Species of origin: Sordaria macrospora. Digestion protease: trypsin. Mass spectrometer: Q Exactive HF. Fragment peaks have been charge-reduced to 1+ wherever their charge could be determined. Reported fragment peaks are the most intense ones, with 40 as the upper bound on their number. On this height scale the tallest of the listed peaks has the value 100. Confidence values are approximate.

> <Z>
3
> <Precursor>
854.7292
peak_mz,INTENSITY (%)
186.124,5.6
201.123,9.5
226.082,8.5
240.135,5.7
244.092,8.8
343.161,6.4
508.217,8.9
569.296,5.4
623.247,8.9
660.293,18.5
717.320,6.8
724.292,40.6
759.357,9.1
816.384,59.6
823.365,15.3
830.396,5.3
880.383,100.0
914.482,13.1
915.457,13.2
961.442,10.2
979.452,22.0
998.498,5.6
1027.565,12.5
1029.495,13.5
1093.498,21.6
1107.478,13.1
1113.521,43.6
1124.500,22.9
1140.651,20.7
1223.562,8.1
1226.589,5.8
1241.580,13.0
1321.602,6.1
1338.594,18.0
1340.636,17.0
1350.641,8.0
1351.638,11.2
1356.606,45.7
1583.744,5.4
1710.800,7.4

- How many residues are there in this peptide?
  It contains 23 residues.

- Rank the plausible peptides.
  ENPDAIHTTYVDINVGVTDDM[Oxidation]AR
Confidence in the match: 99%
Other possibilities: nothing close

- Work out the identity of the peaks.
  y4 508.217, y5 623.247, y6 724.292, y7 823.365, y8 880.383, y10 1093.498, y12 1321.602, b2 244.092, b9 979.452, b11 1241.580, b12 1356.606, b14 1583.744, y6-CH4SO 660.293, y8-CH4SO 816.384, y9-CH4SO 915.457, y10-CH4SO 1029.495, b2-H2O 226.082, b9-H2O 961.442, b10-H2O 1124.500, b11-H2O 1223.562, b12-H2O 1338.594, VT internal 201.123, DIN internal 343.161

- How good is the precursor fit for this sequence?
  Compared with the calculated m/z (854.7307), the error amounts to -1.8 ppm.

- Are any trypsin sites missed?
  Zero missed sites.

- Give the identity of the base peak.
  For m/z 880.383, the assignment is y8: the last 8 residues (GVTDDMAR), charge 1+.

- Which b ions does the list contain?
  b2, b9, b11, b12 and b14.